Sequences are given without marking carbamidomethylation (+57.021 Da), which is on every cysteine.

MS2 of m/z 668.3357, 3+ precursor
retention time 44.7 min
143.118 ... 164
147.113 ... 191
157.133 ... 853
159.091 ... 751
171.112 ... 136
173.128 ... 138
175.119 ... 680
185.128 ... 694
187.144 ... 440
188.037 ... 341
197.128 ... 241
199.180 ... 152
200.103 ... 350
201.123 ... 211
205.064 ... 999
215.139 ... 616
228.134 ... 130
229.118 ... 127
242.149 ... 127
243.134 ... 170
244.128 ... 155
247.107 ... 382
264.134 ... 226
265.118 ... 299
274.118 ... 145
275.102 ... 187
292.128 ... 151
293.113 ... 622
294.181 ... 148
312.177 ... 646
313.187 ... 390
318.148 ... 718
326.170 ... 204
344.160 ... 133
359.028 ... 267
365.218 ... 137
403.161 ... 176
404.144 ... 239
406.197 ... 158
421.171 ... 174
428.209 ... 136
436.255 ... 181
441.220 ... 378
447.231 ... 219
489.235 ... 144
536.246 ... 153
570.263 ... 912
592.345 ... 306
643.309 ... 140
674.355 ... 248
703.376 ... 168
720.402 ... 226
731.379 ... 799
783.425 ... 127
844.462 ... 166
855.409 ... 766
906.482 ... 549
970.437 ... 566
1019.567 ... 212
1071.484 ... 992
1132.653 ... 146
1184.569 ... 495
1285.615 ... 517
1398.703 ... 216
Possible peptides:
* LAQYELTLTDWVEEHR (prob. 99%)
PTMs: none; Formula: C90H135N23O29; Calculated monoisotopic mass: 2001.9796 Da; Mass error: +2.8 ppm; Order not fixed by the main ion series: L1-A2, Y4-E5, W11-V12
Annotated peaks: 1071.48 y8; 570.26 y4; 157.13 a2; 855.41 y6; 159.09 immonium W; 185.13 b2; 175.12 y1; 312.18 y2; 293.11 int. YE; 215.14 int. LT; 970.44 y7; 1285.62 y10; 1184.57 y9; 187.14 int. LT-28; 313.19 b3; 441.22 y3; 200.10 int. AQ; 265.12 int. YE-28; 197.13 int. LT-18; 264.13 int. QY-28; 1398.70 y11; 201.12 int. VE-28; 275.10 int. YE-18; 403.16 int. TDW; 421.17 int. QYE; 243.13 int. EL; 406.20 int. YEL; 536.25 y8(2+); 292.13 int. QY; 643.31 y10(2+); 428.21 y6(2+); 229.12 int. VE
Another precursor seems to contribute: GM(+15.99)LLWQGVAAFK, charge 2, m/z 668.86; its peaks: 147.11 y1; 205.06 b2; 294.18 y2; 318.15 b3; 365.22 y3; 436.26 y4; 592.35 y6; 720.40 y7; 906.48 y8; 1019.57 y9; 1132.65 y10

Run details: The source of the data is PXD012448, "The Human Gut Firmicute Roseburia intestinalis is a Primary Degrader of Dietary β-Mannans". The sample derives from Roseburia intestinalis L1-82. The study asks how the gut Firmicute Roseburia intestinalis degrades dietary β-mannans. Cultures grown on YCFA with glucose or acetylated galactoglucomannan (AcGGM) as sole carbon source were compared by label-free proteomics of gel-fractionated proteins. Conditions of this sample: strain: L1-82; genome: PRJNA30005; medium: YCFA with 0.5% glucose; time: mid-exponential phase. Digestion protease: trypsin. MS instrument: Q Exactive | fragmentation: HCD.